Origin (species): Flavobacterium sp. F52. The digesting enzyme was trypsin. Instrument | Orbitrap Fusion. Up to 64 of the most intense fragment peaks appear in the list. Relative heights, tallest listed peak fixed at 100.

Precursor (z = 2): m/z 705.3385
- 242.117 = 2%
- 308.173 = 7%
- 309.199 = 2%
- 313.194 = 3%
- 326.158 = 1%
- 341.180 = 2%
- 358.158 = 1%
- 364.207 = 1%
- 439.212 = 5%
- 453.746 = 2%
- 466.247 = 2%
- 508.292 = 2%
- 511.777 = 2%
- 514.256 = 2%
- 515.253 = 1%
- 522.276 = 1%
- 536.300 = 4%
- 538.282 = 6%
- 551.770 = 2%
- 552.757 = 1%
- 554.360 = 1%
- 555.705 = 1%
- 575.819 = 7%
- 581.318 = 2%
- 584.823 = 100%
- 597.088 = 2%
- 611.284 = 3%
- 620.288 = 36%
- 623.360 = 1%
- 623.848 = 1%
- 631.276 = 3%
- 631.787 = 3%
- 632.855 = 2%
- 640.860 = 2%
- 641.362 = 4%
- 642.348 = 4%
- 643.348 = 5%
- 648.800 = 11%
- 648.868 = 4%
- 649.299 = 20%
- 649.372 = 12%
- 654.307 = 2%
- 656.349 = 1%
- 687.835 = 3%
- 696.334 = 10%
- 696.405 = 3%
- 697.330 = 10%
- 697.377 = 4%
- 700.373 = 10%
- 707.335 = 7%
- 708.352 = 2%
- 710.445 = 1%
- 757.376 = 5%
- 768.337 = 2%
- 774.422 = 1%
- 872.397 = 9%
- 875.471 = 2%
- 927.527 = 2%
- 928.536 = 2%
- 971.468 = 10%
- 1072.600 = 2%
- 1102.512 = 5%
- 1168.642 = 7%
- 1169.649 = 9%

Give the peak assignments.
514.256,y(4)
642.348,y(5) +K
757.376,y(6) +D
872.397,y(7) +D
971.468,y(8) +V
1102.512,y(9) +M
620.288,y(10)(2+) +H
648.800,y(11)(2+) +G
308.173,b(3) +LGH
439.212,b(4) +M
538.282,b(5) +V
768.337,b(7) +DD
611.284,y(10)-H2O(2+)
696.334,parent-H2O(2+)

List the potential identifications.
1. LGHMVDDKMHAR (99%)